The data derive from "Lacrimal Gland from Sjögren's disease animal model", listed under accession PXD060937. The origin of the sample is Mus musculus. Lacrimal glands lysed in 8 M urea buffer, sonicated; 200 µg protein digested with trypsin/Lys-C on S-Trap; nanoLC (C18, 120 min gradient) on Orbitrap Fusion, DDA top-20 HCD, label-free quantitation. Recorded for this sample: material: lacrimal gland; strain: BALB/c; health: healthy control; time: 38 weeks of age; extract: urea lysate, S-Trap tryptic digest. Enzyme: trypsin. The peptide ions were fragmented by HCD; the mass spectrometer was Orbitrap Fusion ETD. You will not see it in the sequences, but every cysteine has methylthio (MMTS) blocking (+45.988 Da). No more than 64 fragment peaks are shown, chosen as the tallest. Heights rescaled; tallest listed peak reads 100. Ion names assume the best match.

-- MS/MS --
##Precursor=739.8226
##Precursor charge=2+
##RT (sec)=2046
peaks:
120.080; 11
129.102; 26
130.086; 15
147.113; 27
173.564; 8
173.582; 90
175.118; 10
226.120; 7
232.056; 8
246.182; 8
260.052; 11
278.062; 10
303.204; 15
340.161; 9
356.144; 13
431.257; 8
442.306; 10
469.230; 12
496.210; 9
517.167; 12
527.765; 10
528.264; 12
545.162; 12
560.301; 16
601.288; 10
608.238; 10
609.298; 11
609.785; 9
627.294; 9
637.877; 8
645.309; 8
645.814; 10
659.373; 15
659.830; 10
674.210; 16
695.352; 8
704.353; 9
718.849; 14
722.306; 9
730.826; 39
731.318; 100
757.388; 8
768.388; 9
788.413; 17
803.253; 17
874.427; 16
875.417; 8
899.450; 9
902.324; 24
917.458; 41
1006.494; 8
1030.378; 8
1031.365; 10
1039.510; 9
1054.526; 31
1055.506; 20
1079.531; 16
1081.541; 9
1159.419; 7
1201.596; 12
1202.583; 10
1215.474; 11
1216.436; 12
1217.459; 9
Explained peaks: 731.32 -> parent-NH3^2, 917.46 -> y(8), 730.83 -> parent-H2O^2, 1054.53 -> y(9), 147.11 -> y(1), 129.10 -> y(1)-H2O, 902.32 -> b(7)-NH3, 803.25 -> b(6)-NH3, 788.41 -> y(7), 674.21 -> b(5)-NH3, 560.30 -> y(5), 130.09 -> y(1)-NH3, 303.20 -> y(3), 659.37 -> y(6), 1201.60 -> y(10), 528.26 -> y(9)^2 isotope, 545.16 -> b(4)-NH3, 1216.44 -> b(10)-NH3, 120.08 -> F immonium, 1215.47 -> b(10)-H2O, 260.05 -> b(2)-H2O, 278.06 -> b(2), 1031.37 -> b(8)-NH3, 608.24 -> b(10)-H2O^2, 527.77 -> y(9)^2, 601.29 -> y(10)^2, 899.45 -> y(8)-H2O, 431.26 -> y(4), 246.18 -> y(2), 1030.38 -> b(8)-H2O, 1159.42 -> b(9)-NH3
Match: QCFHEEVEQGVK [99%]
Modifications: only the fixed ones | Chemical formula: C62H95N17O21S2 | Monoisotopic mass: 1477.6330 Da | Precursor mass error: -1.6 ppm | Share of listed intensity explained: 58% | Bonds covered: 10 of 11 | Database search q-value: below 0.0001 | Protein: Transmembrane emp24 domain-containing protein 3 (Tmed3, Q78IS1) | Species: Mus musculus | Neutral mass: 1477.631 Da | Residues the ladder does not order: Q1-C2